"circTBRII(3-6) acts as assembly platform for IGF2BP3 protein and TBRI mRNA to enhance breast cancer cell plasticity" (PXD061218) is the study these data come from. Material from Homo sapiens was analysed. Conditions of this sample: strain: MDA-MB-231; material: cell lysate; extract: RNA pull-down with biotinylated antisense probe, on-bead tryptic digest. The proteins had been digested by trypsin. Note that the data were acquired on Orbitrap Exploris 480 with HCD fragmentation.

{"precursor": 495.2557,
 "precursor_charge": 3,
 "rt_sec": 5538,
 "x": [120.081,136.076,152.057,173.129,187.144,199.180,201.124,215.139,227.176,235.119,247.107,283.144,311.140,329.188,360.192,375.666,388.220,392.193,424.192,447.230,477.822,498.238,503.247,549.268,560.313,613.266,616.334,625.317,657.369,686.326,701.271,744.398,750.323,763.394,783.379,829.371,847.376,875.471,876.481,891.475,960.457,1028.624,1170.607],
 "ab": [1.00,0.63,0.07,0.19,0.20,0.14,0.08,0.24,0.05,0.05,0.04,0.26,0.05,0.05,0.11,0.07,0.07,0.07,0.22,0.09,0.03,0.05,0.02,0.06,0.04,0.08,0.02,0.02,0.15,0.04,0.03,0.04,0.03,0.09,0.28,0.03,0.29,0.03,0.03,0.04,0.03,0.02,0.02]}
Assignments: y4 = 447.230; y5 = 560.313; y6 = 657.369; y6²⁺ = 329.188; y7 = 744.398; y8 = 891.475; b2 = 201.124; a2 = 173.129; LT-CO internal = 187.144; LT internal = 215.139; YF-CO internal = 283.144; YF internal = 311.140; immonium F = 120.081; immonium Y = 136.076
Best hit: SIASAYFSPLTGNR
Certainty: fairly high
Formula: C66H102N18O21; Calculated monoisotopic mass: 1482.7467 Da; Backbone bonds with an ion: 6 of 13; Species: Homo sapiens; Measured neutral mass: 1482.745 Da